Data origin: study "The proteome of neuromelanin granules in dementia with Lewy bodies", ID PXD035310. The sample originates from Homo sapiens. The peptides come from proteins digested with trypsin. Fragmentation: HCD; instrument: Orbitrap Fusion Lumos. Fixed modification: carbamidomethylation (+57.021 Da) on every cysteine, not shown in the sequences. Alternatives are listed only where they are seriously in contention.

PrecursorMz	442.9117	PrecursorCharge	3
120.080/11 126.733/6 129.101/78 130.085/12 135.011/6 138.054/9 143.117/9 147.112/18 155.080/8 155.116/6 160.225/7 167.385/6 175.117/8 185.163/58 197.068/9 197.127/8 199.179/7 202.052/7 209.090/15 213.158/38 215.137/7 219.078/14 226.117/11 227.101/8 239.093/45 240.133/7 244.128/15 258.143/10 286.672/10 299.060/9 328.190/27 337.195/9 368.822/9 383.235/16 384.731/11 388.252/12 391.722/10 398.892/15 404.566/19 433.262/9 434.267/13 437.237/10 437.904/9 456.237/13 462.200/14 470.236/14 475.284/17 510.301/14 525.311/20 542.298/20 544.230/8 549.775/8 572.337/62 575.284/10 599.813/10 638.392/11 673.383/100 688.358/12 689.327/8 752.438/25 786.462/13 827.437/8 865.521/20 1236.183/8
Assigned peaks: 129.101 y1-H2O, 130.085 y1-NH3, 147.112 y1, 226.117 b2-H2O, 227.101 b2-NH3, 244.128 b2, 258.143 y2-NH3, 388.252 y3, 404.566 y10³⁺, 433.262 y7²⁺, 437.237 p-NH3³⁺, 462.200 b4, 470.236 b8²⁺, 510.301 y9-CH4SO²⁺, 525.311 y4, 542.298 y9²⁺, 575.284 b5, 638.392 y5, 689.327 b6, 752.438 y6, 865.521 y7
Candidate sequences:
  N(deam)KAM(ox)INLHIQK	0.99
PTMs: deamidation on N1 and oxidation on M4; Theoretical neutral mass: 1325.7126 Da; Mass error: +0.5 ppm; Backbone bonds with an ion: 8 of 10; Protein's organism: Homo sapiens; Precursor neutral mass: 1325.713 Da; Order taken from the database: A3-M4, I9-Q10